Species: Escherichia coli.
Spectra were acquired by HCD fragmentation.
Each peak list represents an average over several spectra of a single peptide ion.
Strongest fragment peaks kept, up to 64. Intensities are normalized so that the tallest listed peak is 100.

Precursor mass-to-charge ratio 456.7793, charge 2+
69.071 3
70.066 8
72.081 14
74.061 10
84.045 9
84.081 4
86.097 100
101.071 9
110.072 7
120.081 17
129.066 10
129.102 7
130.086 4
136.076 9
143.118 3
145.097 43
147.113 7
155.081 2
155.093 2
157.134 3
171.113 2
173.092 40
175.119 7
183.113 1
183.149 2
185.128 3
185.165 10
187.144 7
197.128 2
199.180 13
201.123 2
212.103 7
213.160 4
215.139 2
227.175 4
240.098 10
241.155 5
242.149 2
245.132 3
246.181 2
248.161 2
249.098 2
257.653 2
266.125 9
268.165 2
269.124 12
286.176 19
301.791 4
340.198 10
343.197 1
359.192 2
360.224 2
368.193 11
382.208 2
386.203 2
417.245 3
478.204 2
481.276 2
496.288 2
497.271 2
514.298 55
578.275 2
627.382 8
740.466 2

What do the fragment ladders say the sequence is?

A neutral mass of 911.544 Da follows from the precursor at m/z 456.7793 with charge 2+.

Start at 19.018 (water plus a proton) and follow the y series from the C-terminus:
y1 147.113: +128.095 = K
y2 246.181: +99.068 = V
y3 360.224: +114.043 = N
y4 417.245: +57.021 = G
y5 514.298: +97.053 = P
y6 627.382: +113.084 = L/I
y7 740.466: +113.084 = L/I
Last y ion to MH+: 172.09 = a gap consistent with A + T

Series: b; read from: N-terminus; start: a proton (1.007):
b2 173.092: +172.085 = a gap consistent with A + T
b3 286.176: +113.084 = L/I

Combined: [gap 172.085]LLPGNVK. These steps give only the mass of each gap. Read L as L or I.

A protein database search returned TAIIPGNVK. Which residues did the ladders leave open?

Gap 172.085 -> TA (172.085)
The whole peptide comes to 911.544 Da, against 911.544 measured.

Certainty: secure
Matched peaks:
70.066: P immonium
72.081: V immonium
74.061: a1
84.081: K-NH3 immonium
86.097: L/I immonium
129.102: y1-H2O
130.086: y1-NH3
145.097: a2
147.113: y1
155.081: b2-H2O
157.134: AI-CO internal
173.092: b2
185.128: AI internal
199.180: II-CO internal
227.175: II internal
246.181: y2
257.653: y5++
268.165: b3-H2O
269.124: PGN internal
286.176: b3
343.197: y3-NH3
360.224: y3
368.193: PGNV internal
382.208: IPGN internal
417.245: y4
497.271: y5-NH3
514.298: y5
627.382: y6
740.466: y7